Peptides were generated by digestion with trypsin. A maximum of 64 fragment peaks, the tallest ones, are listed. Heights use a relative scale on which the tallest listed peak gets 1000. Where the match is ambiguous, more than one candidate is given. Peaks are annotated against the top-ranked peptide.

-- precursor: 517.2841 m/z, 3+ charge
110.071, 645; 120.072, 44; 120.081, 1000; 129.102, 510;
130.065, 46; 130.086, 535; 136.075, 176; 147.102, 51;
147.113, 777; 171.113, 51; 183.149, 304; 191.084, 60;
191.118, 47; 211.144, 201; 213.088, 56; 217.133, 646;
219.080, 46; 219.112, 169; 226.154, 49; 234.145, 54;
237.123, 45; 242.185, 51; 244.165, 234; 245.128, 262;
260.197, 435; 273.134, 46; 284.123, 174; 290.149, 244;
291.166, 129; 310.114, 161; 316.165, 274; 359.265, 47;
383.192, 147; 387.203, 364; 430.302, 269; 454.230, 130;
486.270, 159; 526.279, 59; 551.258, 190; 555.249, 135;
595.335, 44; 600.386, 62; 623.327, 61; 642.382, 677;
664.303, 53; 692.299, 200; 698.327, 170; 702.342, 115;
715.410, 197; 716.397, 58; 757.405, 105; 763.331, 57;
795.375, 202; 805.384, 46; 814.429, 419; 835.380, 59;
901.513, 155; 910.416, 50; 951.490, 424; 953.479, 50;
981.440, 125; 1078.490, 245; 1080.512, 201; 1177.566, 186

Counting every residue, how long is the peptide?
15 amino acid residues.

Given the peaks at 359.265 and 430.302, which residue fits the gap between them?
Gap 71.037: alanine (A), residue mass 71.037.

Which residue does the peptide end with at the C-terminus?
That is lysine (K).

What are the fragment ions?
120.081 Imm-F; 147.113 y1+; 642.382 y6+; 217.133 int. PF-CO; 110.071 Imm-H; 130.086 y1-NH3+; 129.102 y1-H2O+; 260.197 y2+; 951.490 y9+; 814.429 y8+; 387.203 int. PFAA; 183.149 a2+; 316.165 int. PFA; 430.302 y4+; 245.128 int. PF; 290.149 int. FAA; 211.144 b2+; 284.123 int. PDA; 219.112 int. FA; 310.114 int. HGD; 486.270 int. PFAAV; 383.192 int. PDAV; 757.405 y7+; 623.327 int. PFAAVH; 213.088 int. DP; 242.185 y2-H2O+; 171.113 int. AV; 359.265 y3+; 191.118 int. FA-CO

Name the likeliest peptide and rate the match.
LPFAAVHGDPDAVIK
P(correct): 0.99
Other candidates: none found

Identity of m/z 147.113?
The signal at m/z 147.113 corresponds to y1+, namely the last residue (K), charge 1+.

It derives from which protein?
Malate:quinone oxidoreductase (mqo, O24913, Helicobacter pylori), residues 267 to 281.